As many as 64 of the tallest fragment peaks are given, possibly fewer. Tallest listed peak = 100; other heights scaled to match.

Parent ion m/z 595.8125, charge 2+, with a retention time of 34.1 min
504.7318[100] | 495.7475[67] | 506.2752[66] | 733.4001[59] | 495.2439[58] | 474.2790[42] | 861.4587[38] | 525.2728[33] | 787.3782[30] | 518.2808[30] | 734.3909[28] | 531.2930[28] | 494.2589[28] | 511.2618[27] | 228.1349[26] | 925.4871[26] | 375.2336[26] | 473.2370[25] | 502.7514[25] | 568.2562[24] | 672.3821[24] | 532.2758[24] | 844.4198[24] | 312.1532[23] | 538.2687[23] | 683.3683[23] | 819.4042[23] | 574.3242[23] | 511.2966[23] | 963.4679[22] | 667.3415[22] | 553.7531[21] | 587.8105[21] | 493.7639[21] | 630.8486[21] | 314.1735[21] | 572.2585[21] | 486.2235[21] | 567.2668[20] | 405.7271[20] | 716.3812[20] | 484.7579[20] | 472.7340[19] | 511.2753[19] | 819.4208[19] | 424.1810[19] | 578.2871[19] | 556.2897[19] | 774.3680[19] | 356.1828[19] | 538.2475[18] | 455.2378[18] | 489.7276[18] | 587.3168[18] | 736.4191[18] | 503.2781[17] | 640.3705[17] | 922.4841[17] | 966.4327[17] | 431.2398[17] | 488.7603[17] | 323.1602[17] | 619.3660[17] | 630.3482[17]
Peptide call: ETVQNIMVTR
ID confidence: confident
Modifications: none; Formula: C49H87N15O17S; Calculated mass: 1189.6125 Da; Precursor mass error: -1.7 ppm; Explained intensity: 22%; Backbone bonds with an ion: 6 of 9; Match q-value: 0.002; Protein match: Glucose-6-phosphate 1-dehydrogenase (zwf, A0A5C6LHT2); Residues: 188-197; Observed mass: 1189.610 Da; Stretches of unproven order: T2-V3, V8-R10
Fragment ions: y3 +VTR 375.2336; y4 +M 506.2752; y5 +I 619.3660; y6 +N 733.4001; y7 +Q 861.4587; y7²⁺ 431.2398; y9²⁺ +TV 531.2930; b5 572.2585; y6-NH3 716.3812; y7-NH3 844.4198; b3-H2O 312.1532; b6-H2O 667.3415

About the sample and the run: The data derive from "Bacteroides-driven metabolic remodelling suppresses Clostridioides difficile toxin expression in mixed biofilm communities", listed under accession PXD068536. The origin of the sample is Phocaeicola dorei CL02T00C15. Experimental condition: strain: CL02T00C15; medium: SAB+ broth. Digestion was done with trypsin. Instrument = timsTOF Pro.